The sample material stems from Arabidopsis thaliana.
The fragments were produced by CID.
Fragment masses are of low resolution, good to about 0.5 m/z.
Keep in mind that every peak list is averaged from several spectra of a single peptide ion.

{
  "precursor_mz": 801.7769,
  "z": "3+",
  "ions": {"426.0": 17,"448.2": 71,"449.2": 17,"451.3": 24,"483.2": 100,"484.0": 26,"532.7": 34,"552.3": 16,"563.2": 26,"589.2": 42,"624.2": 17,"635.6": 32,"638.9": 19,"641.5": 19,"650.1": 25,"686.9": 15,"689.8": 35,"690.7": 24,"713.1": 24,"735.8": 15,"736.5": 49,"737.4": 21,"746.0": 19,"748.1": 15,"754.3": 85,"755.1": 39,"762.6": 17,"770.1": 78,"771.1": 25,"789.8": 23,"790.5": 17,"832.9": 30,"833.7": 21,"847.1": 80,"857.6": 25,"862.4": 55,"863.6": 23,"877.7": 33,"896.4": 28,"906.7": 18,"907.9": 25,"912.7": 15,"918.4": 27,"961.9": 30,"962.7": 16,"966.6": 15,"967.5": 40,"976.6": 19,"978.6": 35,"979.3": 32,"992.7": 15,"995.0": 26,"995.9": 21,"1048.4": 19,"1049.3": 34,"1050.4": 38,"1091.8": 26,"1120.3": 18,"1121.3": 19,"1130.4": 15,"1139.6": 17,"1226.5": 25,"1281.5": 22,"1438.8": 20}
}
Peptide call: (itraq8)-K(itraq8)LDVISNEVFSN(deam)C(cam)LR
Estimated confidence: 99%
Modifications: an iTRAQ 8-plex tag on the N-terminus, an iTRAQ 8-plex tag on K1, deamidation on N12 and carbamidomethylation on C13
Theoretical neutral mass: 2402.3089 Da
Source protein: Fructose-1,6-bisphosphatase 1, chloroplastic (CFBP1, P25851)
Residues: 142-156
Order not fixed by the main ion series: K1-L2, V9-F10, C13-R15
Labelled peaks: 448.2 (y3) | 563.2 (y4) | 650.1 (y5) | 896.4 (y7) | 1139.6 (y9) | 1226.5 (y10) | 1438.8 (y12) | 426.0 (b2^2) | 483.2 (b3^2) | 532.7 (b4^2) | 589.2 (b5^2) | 689.8 (b7^2) | 754.3 (b8^2) | 877.7 (b10^2) | 978.6 (b12^2) | 449.2 (y3 isotope)